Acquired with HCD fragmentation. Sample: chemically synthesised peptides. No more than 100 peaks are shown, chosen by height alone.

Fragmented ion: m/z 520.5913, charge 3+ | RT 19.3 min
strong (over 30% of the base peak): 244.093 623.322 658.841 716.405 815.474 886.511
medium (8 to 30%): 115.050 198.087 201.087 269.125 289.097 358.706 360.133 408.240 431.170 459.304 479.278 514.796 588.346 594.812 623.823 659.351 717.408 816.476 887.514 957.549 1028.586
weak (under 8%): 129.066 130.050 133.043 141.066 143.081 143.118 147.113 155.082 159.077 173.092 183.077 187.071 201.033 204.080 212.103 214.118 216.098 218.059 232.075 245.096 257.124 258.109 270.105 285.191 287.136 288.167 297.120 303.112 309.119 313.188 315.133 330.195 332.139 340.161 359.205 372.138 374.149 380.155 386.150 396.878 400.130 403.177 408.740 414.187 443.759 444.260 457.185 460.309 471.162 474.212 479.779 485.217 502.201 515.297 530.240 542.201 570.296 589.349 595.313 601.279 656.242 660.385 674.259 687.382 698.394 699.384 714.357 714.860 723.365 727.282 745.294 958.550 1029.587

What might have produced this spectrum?
GGEAGC[+57.0215]AAAVGAEGRVK (very high, 99%)

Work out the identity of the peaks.
115.05: b2; 129.07: internal AG; 133.04: imm(C(cam)); 143.08: internal AA; 147.11: y1; 159.08: internal GE-28; 173.09: internal EA-28; 183.08: internal EA-18; 187.07: internal GE; 201.09: internal EA; 204.08: internal C[+57.0215]A-28; 214.12: internal AAA; 216.10: a3; 218.06: internal GC[+57.0215]; 232.08: internal C[+57.0215]A; 244.09: b3; 245.10: b3 M+1; 258.11: internal GEA; 287.14: a4; 289.10: internal AGC[+57.0215]; 297.12: b4-18; 303.11: internal C[+57.0215]AA; 313.19: internal AAAV; 315.13: b4; 330.20: y6^2; 358.71: y7^2; 359.21: y7^2 M+1; 360.13: internal AGC[+57.0215]A; 374.15: internal C[+57.0215]AAA; 408.24: y8^2; 408.74: y8^2 M+1; 443.76: y9^2; 444.26: y9^2 M+1; 459.30: y4; 460.31: y4 M+1; 479.28: y10^2; 479.78: y10^2 M+1; 514.80: y11^2; 515.30: y11^2 M+1; 588.35: y5; 589.35: y5 M+1; 594.81: y12^2; 595.31: y12^2 M+1; 623.32: y13^2; 623.82: y13^2 M+1; 656.24: b8-18; 658.84: y14^2; 674.26: b8; 698.39: y7-18; 699.38: y7-17; 714.36: y15-18^2; 714.86: y15-18^2 M+1; 716.41: y7; 717.41: y7 M+1; 723.37: y15^2; 727.28: b9-18; 745.29: b9; 815.47: y8; 816.48: y8 M+1; 886.51: y9; 887.51: y9 M+1; 957.55: y10; 958.55: y10 M+1; 1028.59: y11; 1029.59: y11 M+1

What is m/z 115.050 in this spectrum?
The signal at m/z 115.050 is annotated b2: the first 2 residues (GG), charge 1+.

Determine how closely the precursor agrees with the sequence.
Since the calculated m/z is 520.5913, the error works out to -0.1 ppm.

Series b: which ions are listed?
b2, b3, b4, b8 and b9.